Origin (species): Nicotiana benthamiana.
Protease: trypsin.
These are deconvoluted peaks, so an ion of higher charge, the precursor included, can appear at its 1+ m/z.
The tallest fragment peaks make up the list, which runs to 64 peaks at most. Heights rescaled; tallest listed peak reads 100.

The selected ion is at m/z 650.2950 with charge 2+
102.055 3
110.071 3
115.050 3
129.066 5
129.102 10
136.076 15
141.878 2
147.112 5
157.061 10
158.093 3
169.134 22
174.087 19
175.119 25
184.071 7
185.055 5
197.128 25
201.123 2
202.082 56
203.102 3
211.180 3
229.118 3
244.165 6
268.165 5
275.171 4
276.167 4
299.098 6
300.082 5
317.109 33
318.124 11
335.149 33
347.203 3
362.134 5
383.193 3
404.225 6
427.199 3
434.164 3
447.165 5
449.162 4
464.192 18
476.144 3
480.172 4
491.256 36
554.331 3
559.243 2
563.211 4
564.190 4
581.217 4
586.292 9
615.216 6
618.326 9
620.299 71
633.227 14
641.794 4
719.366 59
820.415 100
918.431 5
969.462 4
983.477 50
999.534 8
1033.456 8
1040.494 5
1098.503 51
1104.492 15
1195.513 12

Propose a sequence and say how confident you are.
NSDYTVESGATR
ID confidence: very strong, 99%

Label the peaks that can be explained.
102.055: immonium E | 129.066: int(GA) | 136.076: immonium Y | 158.093: y1-17 | 174.087: a2 | 175.119: y1 | 184.071: b2-18 | 185.055: b2-17 | 201.123: int(TV) | 202.082: b2 | 229.118: int(VE) | 276.167: y2 | 299.098: b3-18 | 300.082: b3-17 | 317.109: b3 | 347.203: y3 | 404.225: y4 | 480.172: b4 | 491.256: y5 | 563.211: b5-18 | 564.190: b5-17 | 581.217: b5 | 620.299: y6 | 719.366: y7 | 820.415: y8 | 983.477: y9 | 1098.503: y10

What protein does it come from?
Splicing factor YJU2 (LOC104234365, A0A1U7X989, Nicotiana sylvestris), residues 95 to 106; it is shared, with other genes numbering 5.